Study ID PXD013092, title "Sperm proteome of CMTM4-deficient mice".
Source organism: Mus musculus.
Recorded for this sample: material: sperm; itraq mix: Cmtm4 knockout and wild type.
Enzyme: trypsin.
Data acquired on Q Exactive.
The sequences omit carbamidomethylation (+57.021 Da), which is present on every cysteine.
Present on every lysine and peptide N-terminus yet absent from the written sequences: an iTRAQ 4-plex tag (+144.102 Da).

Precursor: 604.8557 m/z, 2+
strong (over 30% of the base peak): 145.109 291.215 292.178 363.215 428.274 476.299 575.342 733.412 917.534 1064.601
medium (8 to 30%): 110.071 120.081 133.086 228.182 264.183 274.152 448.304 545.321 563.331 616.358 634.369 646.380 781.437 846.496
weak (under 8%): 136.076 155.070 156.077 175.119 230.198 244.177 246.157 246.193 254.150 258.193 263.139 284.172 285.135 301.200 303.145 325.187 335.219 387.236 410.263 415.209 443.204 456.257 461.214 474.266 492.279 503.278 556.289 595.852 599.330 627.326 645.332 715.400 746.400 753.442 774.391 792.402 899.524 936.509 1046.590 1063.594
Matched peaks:
- y1, 291.215
- y2, 428.274
- y3, 575.342
- y4, 646.380
- y5, 733.412
- y6, 846.496
- y7, 917.534
- b1, 292.178
- b2, 363.215
- b3, 476.299
- b4, 563.331
- b5, 634.369
- b6, 781.437
- y2-H2O, 410.263
- y5-H2O, 715.400
- y7-H2O, 899.524
- b4-H2O, 545.321
- b5-H2O, 616.358
- a1, 264.183
- a2, 335.219
- a3, 448.304
- a6, 753.442
- precursor-H2O(2+), 595.852
- int FH, 285.135
- int SAFH, 443.204
- Imm-H, 110.071
- Imm-F, 120.081
- tag ion, 145.109
Assignment: FALSAFHK (0.99)
PTMs: only the fixed ones; Molecular formula: C53[13C]6H89N13[15N]2O12; Monoisotopic mass: 1207.6957 Da; Precursor error: +0.9 ppm; Share of listed intensity explained: 75%; Bond coverage: 7 of 7; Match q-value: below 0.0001; Protein match: Cystatin E2 (Cstdc2, Q9D264); Residues: 43-50; Precursor neutral mass: 1207.697 Da